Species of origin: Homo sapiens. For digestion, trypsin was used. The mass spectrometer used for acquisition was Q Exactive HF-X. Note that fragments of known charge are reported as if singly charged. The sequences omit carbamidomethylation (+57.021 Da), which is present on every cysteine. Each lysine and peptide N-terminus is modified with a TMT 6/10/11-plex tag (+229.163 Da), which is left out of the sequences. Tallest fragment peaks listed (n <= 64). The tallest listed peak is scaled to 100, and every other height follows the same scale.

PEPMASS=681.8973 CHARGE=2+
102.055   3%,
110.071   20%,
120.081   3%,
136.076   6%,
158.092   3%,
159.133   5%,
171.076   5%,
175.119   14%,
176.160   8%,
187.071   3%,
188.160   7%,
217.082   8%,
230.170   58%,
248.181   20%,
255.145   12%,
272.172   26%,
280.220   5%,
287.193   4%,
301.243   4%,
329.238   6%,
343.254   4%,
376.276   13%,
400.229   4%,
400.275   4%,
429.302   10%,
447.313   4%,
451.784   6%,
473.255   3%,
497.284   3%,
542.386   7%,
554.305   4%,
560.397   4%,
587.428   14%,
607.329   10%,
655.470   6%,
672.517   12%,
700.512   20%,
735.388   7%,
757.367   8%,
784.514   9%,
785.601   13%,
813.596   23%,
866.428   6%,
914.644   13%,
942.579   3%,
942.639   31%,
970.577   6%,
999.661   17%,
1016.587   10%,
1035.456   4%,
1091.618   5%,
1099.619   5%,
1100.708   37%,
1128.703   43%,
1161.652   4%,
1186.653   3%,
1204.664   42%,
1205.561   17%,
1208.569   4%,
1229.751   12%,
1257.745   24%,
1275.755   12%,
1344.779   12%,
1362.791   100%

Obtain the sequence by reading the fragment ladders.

At charge 2+, a precursor m/z of 681.8973 gives a neutral mass of 1361.780 Da.

In the b series, reading runs from the N-terminus and begins at a proton (1.007):
b1 587.428: +586.421 = K(+229.16) with the terminal +229.16
b2 700.512: +113.084 = L/I
b3 813.596: +113.084 = L/I
b4 942.639: +129.043 = E
b5 999.661: +57.022 = G
b6 1128.703: +129.042 = E
b7 1257.745: +129.042 = E
(MH+ - H2O) less the final b ion: 87.03 = S

Spectrum assigned to KLLEGEES (calc. 1361.781 Da). Telling L from I takes more than these masses.

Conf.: 0.98
Interpreted peaks: 102.055 = imm E, 217.082 = y2-H2O, 230.170 = tag ion, 587.428 = b1, 672.517 = a2, 700.512 = b2, 785.601 = a3, 813.596 = b3, 914.644 = a4, 942.639 = b4, 999.661 = b5, 1100.708 = a6, 1128.703 = b6, 1229.751 = a7, 1257.745 = b7, 1362.791 = precursor